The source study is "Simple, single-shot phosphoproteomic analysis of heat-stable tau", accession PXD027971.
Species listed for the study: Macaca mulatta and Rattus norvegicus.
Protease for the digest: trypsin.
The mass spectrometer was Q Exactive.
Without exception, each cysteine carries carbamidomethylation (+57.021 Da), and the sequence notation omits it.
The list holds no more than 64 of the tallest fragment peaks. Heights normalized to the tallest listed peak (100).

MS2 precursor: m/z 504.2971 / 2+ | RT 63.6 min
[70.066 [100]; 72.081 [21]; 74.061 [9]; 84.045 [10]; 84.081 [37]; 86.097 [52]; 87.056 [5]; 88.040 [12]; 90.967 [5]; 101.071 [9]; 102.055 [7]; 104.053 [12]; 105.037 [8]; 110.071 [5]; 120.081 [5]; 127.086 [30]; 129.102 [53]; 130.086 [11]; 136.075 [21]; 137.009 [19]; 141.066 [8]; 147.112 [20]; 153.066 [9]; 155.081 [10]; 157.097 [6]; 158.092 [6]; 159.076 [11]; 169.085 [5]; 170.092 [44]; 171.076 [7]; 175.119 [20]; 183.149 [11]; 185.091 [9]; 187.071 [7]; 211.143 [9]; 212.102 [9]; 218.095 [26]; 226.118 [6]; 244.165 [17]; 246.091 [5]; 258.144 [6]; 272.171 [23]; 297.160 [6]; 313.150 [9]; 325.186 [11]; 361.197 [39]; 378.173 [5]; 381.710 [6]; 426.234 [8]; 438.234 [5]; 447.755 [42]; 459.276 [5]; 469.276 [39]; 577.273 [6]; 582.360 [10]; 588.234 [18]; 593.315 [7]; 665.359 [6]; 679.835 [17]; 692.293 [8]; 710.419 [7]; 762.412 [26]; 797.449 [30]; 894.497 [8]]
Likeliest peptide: LPSQLPGPAK
How sure: 0.99
Other possibilities: none
Molecular formula: C46H78N12O13
Mass error: -1.5 ppm
Cleavages seen: 6 of 9
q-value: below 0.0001
Order not shown by the fragments: P6-A9
Fragment assignments:
ion	m/z
y1	147.112
y5	469.276
y6	582.360
y7	710.419
y8	797.449
y9	894.497
y9²⁺	447.755
b2	211.143
b4	426.234
y1-H2O	129.102
y1-NH3	130.086
a2	183.149
int GPA	226.118
int PSQ	313.150
immonium P	70.066
immonium Q-NH3	84.045
immonium K-NH3	84.081
immonium L/I	86.097
immonium Q	101.071